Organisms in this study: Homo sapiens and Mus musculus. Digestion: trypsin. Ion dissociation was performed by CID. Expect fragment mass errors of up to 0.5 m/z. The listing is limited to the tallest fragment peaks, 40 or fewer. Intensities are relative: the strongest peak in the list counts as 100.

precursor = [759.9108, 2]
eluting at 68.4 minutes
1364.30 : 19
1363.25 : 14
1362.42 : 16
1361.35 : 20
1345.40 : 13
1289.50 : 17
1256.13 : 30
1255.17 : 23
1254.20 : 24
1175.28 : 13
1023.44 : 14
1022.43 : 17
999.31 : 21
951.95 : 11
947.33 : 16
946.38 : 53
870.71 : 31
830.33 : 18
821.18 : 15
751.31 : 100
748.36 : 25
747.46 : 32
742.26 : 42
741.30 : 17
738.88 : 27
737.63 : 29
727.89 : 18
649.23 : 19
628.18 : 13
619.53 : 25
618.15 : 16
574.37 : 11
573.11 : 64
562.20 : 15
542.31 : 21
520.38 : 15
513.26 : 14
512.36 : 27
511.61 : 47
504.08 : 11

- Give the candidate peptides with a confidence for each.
  [TMT6plex]-NTQPAEEFVVR
Assignment confidence: 98%

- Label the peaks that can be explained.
  520.38 is y4, 649.23 is y5, 946.38 is y8, 1175.28 is y10, 573.11 is b3, 741.30 is b5, 999.31 is b7, 947.33 is y8 iso1